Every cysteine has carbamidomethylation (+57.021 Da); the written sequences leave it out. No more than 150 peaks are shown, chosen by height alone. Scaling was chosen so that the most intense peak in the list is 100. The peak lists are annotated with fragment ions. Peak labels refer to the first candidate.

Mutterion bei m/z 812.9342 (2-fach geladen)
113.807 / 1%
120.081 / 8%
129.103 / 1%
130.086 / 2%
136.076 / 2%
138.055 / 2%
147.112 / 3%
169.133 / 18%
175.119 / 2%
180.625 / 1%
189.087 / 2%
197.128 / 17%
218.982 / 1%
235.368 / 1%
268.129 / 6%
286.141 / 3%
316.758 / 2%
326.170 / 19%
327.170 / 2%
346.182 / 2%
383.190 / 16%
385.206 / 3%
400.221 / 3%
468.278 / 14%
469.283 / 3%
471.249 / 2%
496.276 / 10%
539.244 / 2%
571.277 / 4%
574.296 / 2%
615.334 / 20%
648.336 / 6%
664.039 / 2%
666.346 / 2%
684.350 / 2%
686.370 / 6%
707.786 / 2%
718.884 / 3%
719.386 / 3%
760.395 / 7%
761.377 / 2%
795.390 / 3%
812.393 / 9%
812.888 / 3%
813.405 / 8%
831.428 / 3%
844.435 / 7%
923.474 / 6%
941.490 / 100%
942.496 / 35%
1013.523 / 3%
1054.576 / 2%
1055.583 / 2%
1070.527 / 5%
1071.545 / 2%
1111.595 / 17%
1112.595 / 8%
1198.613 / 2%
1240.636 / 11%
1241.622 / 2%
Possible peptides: no reliable match

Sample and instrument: Sample from Mus musculus. Recorded for this sample: medium: heavy lysine (13C6-lysine) diet. The proteins were cleaved with trypsin. Tandem mass spectra were obtained on Q Exactive by means of HCD fragmentation.